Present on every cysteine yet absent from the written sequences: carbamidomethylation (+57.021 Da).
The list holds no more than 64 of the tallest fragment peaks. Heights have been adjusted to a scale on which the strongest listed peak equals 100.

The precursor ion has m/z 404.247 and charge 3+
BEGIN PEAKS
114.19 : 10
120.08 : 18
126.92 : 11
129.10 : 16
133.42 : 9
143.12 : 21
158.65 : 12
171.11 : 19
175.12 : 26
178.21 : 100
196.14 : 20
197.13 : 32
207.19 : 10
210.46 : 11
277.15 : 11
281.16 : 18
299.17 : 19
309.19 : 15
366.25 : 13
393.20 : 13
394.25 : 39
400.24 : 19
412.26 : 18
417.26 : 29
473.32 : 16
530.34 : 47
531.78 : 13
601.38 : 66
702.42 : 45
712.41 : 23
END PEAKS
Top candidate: QLGLPTALK[GG]R (99%)
Modifications: a diglycine remnant of ubiquitin on K9
Theoretical neutral mass: 1209.7194 Da
Explained intensity: 51%
From protein: mRNA turnover protein 4 homolog (MRTO4, Q9UKD2)
Protein positions: 155-164
Measured neutral mass: 1209.719 Da
Residues the ladder does not order: Q1-G3
Labelled peaks:
* 143.12 = int(LG-CO)
* 171.11 = int(LG)
* 175.12 = y1
* 281.16 = b3-H2O
* 299.17 = b3
* 394.25 = b4-H2O
* 400.24 = y6 2+
* 412.26 = b4
* 417.26 = y2
* 530.34 = y3
* 601.38 = y4
* 702.42 = y5

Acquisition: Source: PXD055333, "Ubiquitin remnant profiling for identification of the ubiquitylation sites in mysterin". The sample analysed here came from Homo sapiens. Recorded for this sample: strain: HEK293T; material: cells; genotype: mysterin ATPase mutant (K2426A/K2775A) overexpression; extract: K-ε-GG ubiquitin remnant peptide enrichment. Cleavage enzyme: trypsin. Spectra from Orbitrap Fusion Lumos, fragmentation method HCD.